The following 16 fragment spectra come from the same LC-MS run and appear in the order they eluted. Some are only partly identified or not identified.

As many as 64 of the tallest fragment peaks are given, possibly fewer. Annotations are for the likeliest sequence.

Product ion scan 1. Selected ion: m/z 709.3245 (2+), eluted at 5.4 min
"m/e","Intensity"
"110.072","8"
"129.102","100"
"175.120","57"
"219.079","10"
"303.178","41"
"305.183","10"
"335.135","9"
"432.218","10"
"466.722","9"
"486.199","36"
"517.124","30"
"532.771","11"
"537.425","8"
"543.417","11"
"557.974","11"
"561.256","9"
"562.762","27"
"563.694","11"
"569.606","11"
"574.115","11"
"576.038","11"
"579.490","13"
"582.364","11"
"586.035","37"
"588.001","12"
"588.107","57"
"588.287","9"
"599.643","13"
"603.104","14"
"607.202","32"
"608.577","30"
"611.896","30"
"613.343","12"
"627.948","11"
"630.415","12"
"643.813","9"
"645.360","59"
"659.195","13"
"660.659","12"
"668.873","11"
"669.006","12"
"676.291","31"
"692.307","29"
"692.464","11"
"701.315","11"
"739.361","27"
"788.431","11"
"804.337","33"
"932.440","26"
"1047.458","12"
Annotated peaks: y1 +R (175.120), y2 +Q (303.178), y3 +E (432.218), y4 +E (561.256), y5 +D (676.291), y6 +Q (804.337), y7 +K (932.440), y7^2+ (466.722), y8 +D (1047.458), y9^2+ +K (588.287), b4 (486.199)
Match: (-17.03)-QMKDKQDEEQR
ID confidence: almost certain, 99%

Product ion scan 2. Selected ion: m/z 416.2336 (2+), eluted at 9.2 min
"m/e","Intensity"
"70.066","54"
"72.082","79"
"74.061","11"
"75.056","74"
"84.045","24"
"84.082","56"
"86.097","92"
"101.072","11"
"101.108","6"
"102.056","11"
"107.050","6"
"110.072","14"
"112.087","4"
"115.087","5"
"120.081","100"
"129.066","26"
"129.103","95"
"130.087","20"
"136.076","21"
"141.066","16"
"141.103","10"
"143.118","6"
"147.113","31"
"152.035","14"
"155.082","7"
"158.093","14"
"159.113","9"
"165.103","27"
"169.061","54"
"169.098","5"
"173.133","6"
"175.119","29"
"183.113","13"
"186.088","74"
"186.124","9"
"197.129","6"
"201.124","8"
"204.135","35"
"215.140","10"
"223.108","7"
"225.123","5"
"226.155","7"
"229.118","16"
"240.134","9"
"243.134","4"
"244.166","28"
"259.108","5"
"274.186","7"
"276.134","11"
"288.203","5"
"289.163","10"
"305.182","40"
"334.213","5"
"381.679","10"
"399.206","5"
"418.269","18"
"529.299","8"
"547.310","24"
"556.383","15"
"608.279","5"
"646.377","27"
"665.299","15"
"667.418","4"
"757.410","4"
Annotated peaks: y1 +K (147.113), y2 +G (204.135), y3 +T (305.182), y4 +L (418.269), y5 +E (547.310), y6 +V (646.377), b2 +GQ (186.088), y1-H2O (129.103), y1-NH3 (130.087), y2-H2O (186.124), y4-NH3^2+ (201.124), y5-H2O (529.299), y7-NH3 (757.410), b2-NH3 (169.061), a2 (158.093), Imm-V (72.082), Imm-T (74.061), Imm-E-H2O (84.045), Imm-K-NH3 (84.082), Imm-L/I (86.097), Imm-Q (101.072), Imm-K (101.108), Imm-E (102.056)
Match: GQVELTGK
ID confidence: almost certain, 99%

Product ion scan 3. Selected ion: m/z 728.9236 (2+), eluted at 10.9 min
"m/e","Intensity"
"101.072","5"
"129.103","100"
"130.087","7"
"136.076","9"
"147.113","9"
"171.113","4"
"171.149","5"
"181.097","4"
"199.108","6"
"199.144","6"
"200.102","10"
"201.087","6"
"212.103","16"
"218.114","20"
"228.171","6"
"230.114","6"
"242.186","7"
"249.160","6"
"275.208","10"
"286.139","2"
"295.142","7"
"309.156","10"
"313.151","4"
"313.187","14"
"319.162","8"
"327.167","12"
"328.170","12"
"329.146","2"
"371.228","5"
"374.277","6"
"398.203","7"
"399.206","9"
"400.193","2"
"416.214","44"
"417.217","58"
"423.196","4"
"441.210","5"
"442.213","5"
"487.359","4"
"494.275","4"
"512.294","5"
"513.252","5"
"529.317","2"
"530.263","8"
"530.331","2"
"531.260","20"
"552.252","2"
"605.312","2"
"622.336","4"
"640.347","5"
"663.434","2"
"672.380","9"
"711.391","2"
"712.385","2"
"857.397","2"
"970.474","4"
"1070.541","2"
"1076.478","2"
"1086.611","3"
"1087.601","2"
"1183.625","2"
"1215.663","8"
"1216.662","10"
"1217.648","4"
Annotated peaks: y1 +K (147.113), y2 +K (275.208), y3 +V (374.277), y4 +I (487.359), y9 (1086.611), y10 +E (1215.663), y11^2+ +K (672.380), b2 +IK (242.186), b3 +E (371.228), b7 (857.397), b8 +L (970.474), y1-H2O (129.103), y1-NH3 (130.087), Imm-Q (101.072), y10 13C (1216.662)
Match: IKEEDNQLIVKK
ID confidence: highly likely, 90%

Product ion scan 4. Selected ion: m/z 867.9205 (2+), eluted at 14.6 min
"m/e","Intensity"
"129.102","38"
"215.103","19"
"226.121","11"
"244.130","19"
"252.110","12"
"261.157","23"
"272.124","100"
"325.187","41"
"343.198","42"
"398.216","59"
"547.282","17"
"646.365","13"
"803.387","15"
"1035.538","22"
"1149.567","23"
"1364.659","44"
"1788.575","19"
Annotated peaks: y2 +NK (261.157), y3 +H (398.216), y10 (1149.567), y12 +SQ (1364.659), b2 +VD (215.103), b3 +G (272.124), y1-H2O (129.102), a3 (244.130), internal-HN (252.110)
Match: VDGVSQDGTTTYIHNK
ID confidence: highly likely, 90%

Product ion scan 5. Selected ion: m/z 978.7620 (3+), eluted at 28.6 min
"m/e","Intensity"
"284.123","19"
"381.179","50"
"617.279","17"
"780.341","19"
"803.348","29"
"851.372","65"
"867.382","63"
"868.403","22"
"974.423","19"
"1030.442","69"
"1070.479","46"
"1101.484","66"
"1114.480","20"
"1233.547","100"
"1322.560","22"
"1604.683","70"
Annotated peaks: y6 (780.341), y7 +S (867.382), y8 +Y (1030.442), y9 +A (1101.484), y14 (1604.683), y15^2+ +P (851.372), b10 (1070.479), b11 +Y (1233.547), b11^2+ (617.279), internal-PAD (284.123), internal-PPAD (381.179)
Match: LSTEHSNVSDYPPADGYAYSSSMYHR
ID confidence: highly likely, 90%

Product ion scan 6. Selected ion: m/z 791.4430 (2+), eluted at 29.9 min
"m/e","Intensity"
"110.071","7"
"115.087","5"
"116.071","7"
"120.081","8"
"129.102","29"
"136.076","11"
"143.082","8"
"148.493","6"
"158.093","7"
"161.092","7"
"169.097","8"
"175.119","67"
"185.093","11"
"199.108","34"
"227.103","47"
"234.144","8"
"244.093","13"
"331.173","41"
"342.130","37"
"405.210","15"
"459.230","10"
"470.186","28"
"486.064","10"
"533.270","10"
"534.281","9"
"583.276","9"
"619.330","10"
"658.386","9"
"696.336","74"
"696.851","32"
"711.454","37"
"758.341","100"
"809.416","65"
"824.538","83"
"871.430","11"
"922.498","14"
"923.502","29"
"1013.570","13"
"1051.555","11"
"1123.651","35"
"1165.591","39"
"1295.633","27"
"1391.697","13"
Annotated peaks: y1 +R (175.119), y7 (711.454), y8 +L (824.538), y11 +PSD (1123.651), b3 +SSR (331.173), b4 +Q (459.230), b7 +PSD (758.341), b8 +L (871.430), b12^2+ (619.330), y1-NH3 (158.093)
Match: SSRQPSDLPGIVAVR
ID confidence: highly likely, 90%
Likely interfering peptide: STPEDQILYQTER, 2+, precursor 790.39. Ions: y3 (405.210), y4 (533.270), y5 (696.336), y6 (809.416), y7 (922.498), y9 (1165.591)

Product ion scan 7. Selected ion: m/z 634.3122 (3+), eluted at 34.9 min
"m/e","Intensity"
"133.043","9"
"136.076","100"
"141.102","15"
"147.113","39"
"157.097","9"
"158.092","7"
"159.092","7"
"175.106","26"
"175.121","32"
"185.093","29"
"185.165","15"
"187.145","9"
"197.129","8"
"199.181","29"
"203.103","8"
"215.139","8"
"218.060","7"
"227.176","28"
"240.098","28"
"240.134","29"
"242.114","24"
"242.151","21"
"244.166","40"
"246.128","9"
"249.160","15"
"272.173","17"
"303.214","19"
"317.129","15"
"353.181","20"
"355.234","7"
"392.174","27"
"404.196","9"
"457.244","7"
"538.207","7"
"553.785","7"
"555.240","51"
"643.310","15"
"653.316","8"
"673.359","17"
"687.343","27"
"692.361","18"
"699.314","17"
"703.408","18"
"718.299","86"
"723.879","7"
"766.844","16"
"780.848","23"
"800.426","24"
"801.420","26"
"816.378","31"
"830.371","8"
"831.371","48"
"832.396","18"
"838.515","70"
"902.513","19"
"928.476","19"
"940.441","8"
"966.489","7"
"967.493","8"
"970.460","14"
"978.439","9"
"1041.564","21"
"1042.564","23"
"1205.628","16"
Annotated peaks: y1 +K (147.113), y2 +R (303.214), y6 (703.408), y8 +AQ (902.513), y10^2+ +GM(+15.99) (553.785), b2 +TT (203.103), y10-CH4SO (1042.564), y11-CH4SO (1205.628), b2-H2O (185.093), b3-H2O (242.114), a2 (175.106), internal-GAI (242.151), internal-GMGA (317.129), Imm-Y (136.076)
Match: TTGMGAIYGM(+15.99)AQATIDRK
ID confidence: highly likely, 90%

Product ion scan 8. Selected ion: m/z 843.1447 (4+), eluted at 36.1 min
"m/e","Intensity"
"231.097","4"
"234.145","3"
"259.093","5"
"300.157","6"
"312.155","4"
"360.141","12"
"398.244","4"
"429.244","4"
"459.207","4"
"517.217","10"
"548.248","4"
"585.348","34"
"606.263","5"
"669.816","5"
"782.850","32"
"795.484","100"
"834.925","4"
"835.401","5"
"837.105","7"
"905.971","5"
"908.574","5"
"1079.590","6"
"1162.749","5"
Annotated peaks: y5 (585.348), y7 +PI (795.484), y7^2+ (398.244), y8 +L (908.574), b3 +AEV (300.157), internal-TE (231.097), internal-EE (259.093), internal-TEE (360.141), internal-EVTE (459.207)
Match: AEVTEEVEDGKEEDEEEEAENALPIPANKR
ID confidence: about even, 60%

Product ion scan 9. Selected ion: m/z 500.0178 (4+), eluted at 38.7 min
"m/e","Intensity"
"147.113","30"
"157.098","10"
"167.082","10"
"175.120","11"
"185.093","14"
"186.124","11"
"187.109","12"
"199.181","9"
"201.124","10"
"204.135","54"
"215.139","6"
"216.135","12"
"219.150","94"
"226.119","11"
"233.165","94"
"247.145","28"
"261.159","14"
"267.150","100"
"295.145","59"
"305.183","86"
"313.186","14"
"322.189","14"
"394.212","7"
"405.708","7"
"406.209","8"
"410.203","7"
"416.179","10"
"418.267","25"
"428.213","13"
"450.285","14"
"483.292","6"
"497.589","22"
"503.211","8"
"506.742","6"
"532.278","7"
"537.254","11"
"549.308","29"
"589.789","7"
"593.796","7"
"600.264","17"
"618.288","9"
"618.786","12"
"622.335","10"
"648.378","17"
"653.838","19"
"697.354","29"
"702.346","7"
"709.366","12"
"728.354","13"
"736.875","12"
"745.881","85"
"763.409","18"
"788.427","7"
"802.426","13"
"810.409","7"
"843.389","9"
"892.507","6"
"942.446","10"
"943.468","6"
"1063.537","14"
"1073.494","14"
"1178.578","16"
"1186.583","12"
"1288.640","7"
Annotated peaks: y1 +K (147.113), y2 +G (204.135), y3 +T (305.183), y4 +I (418.267), y5 +M (549.308), y6 +V (648.378), y7 +D (763.409), y10 +GDK (1063.537), y10^2+ (532.278), y11 +D (1178.578), y11^2+ (589.789), y12^2+ +K (653.838), y13^2+ +S (697.354), y14^2+ +P (745.881), y14^3+ (497.589), y15^2+ +L (802.426), b2 +VF (247.145), b3 +F (394.212), y2-H2O (186.124), y2-NH3 (187.109), y4-NH3^2+ (201.124), y14-H2O^2+ (736.875), a2 (219.150), internal-PS-CO (157.098), internal-PS-H2O (167.082), internal-PS (185.093), internal-IT (215.139), internal-SK (216.135), internal-FL-CO (233.165), internal-FL (261.159), internal-FF-CO (267.150), internal-FF (295.145), internal-PSK (313.186), internal-KDGD (416.179), internal-PSKD (428.213), internal-PSKDGD (600.264)
Match: VFFLPSKDGDKDVMITGK
ID confidence: almost certain, 99%

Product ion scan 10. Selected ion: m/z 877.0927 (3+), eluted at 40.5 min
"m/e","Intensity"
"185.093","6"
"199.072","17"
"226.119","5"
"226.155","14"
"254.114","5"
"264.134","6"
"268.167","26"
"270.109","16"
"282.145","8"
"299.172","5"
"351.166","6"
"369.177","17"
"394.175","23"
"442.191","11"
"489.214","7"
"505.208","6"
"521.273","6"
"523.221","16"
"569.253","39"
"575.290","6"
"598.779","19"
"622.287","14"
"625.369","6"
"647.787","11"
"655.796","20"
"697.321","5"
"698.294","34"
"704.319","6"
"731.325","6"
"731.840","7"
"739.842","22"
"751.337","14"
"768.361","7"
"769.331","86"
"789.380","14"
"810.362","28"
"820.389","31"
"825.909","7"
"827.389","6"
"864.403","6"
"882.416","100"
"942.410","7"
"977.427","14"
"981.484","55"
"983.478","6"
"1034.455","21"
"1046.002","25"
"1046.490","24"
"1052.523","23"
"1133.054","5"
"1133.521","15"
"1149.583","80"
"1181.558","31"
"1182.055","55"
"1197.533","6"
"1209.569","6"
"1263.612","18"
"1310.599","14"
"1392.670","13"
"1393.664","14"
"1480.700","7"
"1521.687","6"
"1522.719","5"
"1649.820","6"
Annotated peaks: y4 (569.253), y5 +E (698.294), y6 +A (769.331), y7 +L (882.416), y8 +V (981.484), y9 +A (1052.523), y10 +P (1149.583), y10^2+ (575.290), y11 +N (1263.612), y12 +E (1392.670), y13 +E (1521.687), y14 +K (1649.820), y19^2+ (1046.002), y22^2+ +PSS (1181.558), y23^3+ +P (820.389), b3 +LGP (268.167), b15 (1480.700), b16^2+ +P (789.380), y7-H2O (864.403), b6-H2O (521.273), b15-H2O^2+ (731.840), internal-PS (185.093), internal-PPS-H2O (264.134), internal-PPS (282.145), internal-PPSS (369.177), y22^2+ 13C (1182.055), y12 13C (1393.664)
Match: LGPPSSPSAADKEENPAVLAESC(+57.02)FR
ID confidence: almost certain, 99%

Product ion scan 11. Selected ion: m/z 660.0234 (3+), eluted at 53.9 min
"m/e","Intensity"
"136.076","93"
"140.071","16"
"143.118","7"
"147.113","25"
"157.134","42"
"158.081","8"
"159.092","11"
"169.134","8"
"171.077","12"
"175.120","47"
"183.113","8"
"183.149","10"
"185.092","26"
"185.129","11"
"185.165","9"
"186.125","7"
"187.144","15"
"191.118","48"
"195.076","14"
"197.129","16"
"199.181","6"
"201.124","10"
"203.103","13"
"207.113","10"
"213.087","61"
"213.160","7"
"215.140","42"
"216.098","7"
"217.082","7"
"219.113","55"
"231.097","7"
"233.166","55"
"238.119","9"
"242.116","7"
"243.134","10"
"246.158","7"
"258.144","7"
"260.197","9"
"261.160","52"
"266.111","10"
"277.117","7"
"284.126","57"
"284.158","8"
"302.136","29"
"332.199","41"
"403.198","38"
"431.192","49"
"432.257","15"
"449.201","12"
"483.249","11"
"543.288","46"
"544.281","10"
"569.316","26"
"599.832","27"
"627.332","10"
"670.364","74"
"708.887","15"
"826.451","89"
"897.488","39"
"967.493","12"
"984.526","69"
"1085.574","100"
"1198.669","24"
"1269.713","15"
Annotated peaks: y1 +R (175.120), y2 +A (246.158), y4 +SV (432.257), y5 +H (569.316), y6 +T (670.364), y8 +GV (826.451), y9 +A (897.488), y10 +S (984.526), y11 +T (1085.574), y11^2+ (543.288), y12 +I (1198.669), y12^2+ (599.832), y13 +A (1269.713), y14^2+ +F (708.887), b2 +ET (231.097), b3 +A (302.136), b4 +F (449.201), y10-NH3 (967.493), b2-H2O (213.087), b3-H2O (284.126), b4-H2O (431.192), b5-H2O (544.281), a2 (203.103), internal-AI-CO (157.134), internal-VT-H2O (183.113), internal-AI (185.129), internal-IT-CO (187.144), internal-AF-CO (191.118), internal-IT-H2O (197.129), internal-VT (201.124), internal-IT (215.140), internal-SAG (216.098), internal-AF (219.113), internal-FI-CO (233.166), internal-GVT (258.144), internal-FI (261.160), internal-AFI (332.199)
Match: ETAFIFAITSAGVTHSVAR
ID confidence: almost certain, 99%

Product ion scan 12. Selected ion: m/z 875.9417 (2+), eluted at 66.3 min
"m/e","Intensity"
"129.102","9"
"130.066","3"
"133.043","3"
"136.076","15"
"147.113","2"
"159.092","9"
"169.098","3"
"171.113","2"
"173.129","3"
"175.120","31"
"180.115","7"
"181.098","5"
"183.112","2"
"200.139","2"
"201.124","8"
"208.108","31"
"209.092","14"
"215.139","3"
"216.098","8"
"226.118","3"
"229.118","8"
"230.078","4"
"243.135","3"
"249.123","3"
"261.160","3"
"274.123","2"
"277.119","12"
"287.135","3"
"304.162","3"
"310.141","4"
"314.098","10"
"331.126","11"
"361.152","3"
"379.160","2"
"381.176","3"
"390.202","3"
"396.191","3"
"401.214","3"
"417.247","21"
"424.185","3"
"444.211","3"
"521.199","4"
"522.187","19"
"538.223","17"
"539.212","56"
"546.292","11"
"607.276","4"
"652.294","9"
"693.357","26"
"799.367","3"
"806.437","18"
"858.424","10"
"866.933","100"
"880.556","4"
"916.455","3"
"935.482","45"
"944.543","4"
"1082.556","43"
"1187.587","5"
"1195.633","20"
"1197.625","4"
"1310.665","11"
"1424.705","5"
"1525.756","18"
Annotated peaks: y1 +R (175.120), y2 +E (304.162), y3 +I (417.247), y4 +E (546.292), y5 +F (693.357), y6 +I (806.437), y7 +E (935.482), y8 +F (1082.556), y9 +L (1195.633), y10 +D (1310.665), y11 +N (1424.705), y12 +T (1525.756), b2 +QP (226.118), y2-NH3 (287.135), b2-H2O (208.108), b2-NH3 (209.092), b3-NH3 (310.141), b4-NH3 (424.185), b5-H2O (538.223), b5-NH3 (539.212), b6-NH3 (652.294), b7-NH3 (799.367), b10-H2O (1187.587), prec-H2O^2+ (866.933), internal-DL-CO (201.124), internal-EI-CO (215.139), internal-TN (216.098), internal-DL (229.118), internal-ND (230.078), internal-EI (243.135), internal-FE-CO (249.123), internal-LF (261.160), internal-FE (277.119), internal-TND (331.126), internal-LFE (390.202), internal-TNDL (444.211)
Match: QPTNDLFEIFEIER
ID confidence: almost certain, 99%

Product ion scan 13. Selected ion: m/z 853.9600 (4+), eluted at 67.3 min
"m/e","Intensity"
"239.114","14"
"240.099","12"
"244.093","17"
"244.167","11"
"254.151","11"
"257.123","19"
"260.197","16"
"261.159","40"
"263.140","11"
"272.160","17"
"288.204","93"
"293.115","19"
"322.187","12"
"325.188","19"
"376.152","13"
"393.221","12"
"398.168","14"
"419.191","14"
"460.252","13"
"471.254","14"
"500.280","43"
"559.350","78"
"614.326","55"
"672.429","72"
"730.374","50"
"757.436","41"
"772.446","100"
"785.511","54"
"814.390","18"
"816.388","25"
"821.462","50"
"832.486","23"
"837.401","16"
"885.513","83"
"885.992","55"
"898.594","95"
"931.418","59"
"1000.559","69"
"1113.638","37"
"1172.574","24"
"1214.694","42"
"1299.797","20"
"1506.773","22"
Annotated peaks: y2 +LR (288.204), y4 +PD (500.280), y5 +N (614.326), y7 +SD (816.388), y8 +D (931.418), b2 +LF (261.159), b13^2+ (757.436), b14^2+ +Q (821.462), internal-SLA-H2O (254.151), internal-SLA (272.160)
Match: LFLKKPSETQELVQQVLSLATQDSDNPDLR
ID confidence: highly likely, 90%

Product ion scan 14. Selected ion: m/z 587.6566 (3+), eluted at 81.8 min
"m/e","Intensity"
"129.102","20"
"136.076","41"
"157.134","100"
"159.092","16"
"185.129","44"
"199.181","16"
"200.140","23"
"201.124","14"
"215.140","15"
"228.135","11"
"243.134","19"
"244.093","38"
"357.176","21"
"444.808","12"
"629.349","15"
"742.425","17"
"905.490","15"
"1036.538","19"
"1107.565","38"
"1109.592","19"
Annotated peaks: y5 (629.349), y6 +L (742.425), y7 +Y (905.490), y8 +M (1036.538), y9 +A (1107.565), b2 +AL (185.129), y1-H2O (129.102), a2 (157.134), internal-NI-CO (200.140), internal-LT (215.140), internal-NI (228.135), internal-LE (243.134), internal-EN (244.093), internal-LEN (357.176), Imm-Y (136.076)
Match: ALLENIAMYLTHMLK
ID confidence: highly likely, 90%

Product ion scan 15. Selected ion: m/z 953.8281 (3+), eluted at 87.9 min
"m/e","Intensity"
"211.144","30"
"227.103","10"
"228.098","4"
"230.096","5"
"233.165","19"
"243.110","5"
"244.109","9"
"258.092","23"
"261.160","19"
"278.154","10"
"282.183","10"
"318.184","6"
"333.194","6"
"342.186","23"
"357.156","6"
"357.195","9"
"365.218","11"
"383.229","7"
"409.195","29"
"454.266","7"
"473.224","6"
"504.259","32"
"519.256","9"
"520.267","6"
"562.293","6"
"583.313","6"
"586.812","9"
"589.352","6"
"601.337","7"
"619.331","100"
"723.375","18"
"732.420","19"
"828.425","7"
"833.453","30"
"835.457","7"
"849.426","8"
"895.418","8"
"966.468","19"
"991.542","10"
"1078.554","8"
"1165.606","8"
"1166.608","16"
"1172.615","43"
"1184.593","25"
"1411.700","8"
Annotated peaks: y2 +MK (278.154), y3 +M (409.195), y5 +PL (619.331), y6 +L (732.420), y7 +T (833.453), y9 +SA (991.542), y10 +S (1078.554), y11 +S (1165.606), b2 +FL (261.160), b4 +WG (504.259), b7 +IMT (849.426), a2 (233.165), internal-PL (211.144), internal-WG (244.109), internal-PLA (282.183), internal-PLM (342.186), internal-LWG (357.195), internal-TPLA (383.229), internal-PLATA (454.266), internal-PLMM (473.224), internal-PLATAF (601.337)
Match: FLWGIMTPLATAFGTSSSSATLPLMMK
ID confidence: highly likely, 90%

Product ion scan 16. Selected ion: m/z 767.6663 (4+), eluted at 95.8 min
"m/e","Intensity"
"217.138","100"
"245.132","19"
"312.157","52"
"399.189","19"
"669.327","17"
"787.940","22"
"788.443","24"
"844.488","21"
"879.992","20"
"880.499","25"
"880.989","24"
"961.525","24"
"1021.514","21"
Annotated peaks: y6 (669.327), y14^2+ (787.940), y15^2+ +I (844.488), y16^2+ +A (879.992), y17^2+ +Y (961.525), b2 +ML (245.132), b19-H2O^2+ (1021.514), a2 (217.138), internal-PVD (312.157), internal-SPVD (399.189), y14^2+ 13C (788.443), y16^2+ 13C (880.499)
Match: MLGSPVDSVLFYAITTLHNLLLHQEGAK
ID confidence: about even, 60%

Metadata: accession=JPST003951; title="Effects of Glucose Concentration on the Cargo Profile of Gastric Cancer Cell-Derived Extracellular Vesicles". Organism(s): Mus musculus. EVs isolated from conditioned media of GAN-KP cells; proteins analysed by LC-MS/MS on a Q Exactive and searched against SwissProt Mus musculus. Proteins were subjected to digestion with trypsin. Source instrument: Q Exactive.